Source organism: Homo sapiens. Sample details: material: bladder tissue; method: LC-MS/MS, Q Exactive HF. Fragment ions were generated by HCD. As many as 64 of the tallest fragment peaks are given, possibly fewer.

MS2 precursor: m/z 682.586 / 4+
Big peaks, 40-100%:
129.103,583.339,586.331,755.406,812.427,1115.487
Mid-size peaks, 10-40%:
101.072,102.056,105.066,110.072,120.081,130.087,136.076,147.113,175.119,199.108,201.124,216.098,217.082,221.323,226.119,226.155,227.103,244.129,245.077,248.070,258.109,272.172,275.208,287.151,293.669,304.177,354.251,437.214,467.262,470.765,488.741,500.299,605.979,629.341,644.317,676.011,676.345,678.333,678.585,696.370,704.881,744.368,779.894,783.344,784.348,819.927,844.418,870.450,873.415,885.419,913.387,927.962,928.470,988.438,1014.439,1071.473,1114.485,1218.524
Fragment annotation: 175.12 [y_1+ +R], 586.33 [y_5+], 293.67 [y_5++], 812.43 [y_7+ +PE], 470.77 [y_8++ +K], 583.34 [y_10++ +PK], 704.88 [y_12++ +QD], 755.41 [y_13++ +T], 819.93 [y_14++ +E], 870.45 [y_15++ +T], 927.96 [y_16++ +D], 304.18 [b_2+ +FR], 500.30 [b_4+ +PV], 629.34 [b_5+ +E], 744.37 [b_6+ +D], 873.42 [b_7+ +E], 437.21 [b_7++], 988.44 [b_8+ +D], 1218.52 [b_10+ +TE], 696.37 [y_12-NH3++], 287.15 [b_2-NH3+], 1071.47 [b_9-H2O+], 678.33 [parent-NH3++++], 199.11 [int PE-CO], 217.08 [int DT], 226.16 [int PK], 227.10 [int PE], 245.08 [int ED], 354.25 [int PKK], 101.07 [Imm-Q], 102.06 [Imm-E], 120.08 [Imm-F], 678.59 [parent-NH3++++ iso1], 928.47 [y_16++ iso1]
Possible identities:
1. FRPVEDEDTETQDPKKPEPLNSR | high
Mods: none; Calculated monoisotopic mass: 2726.3148 Da; Explained intensity: 52%; From protein: Calcineurin B homologous protein 2 (CHP2, O43745); Location: 90-112; Organism: Homo sapiens; Observed mass: 2726.315 Da; Stretches of unproven order: F1-R2, P3-V4, Q12-D13, P14-K15, P17-E18, P19-S22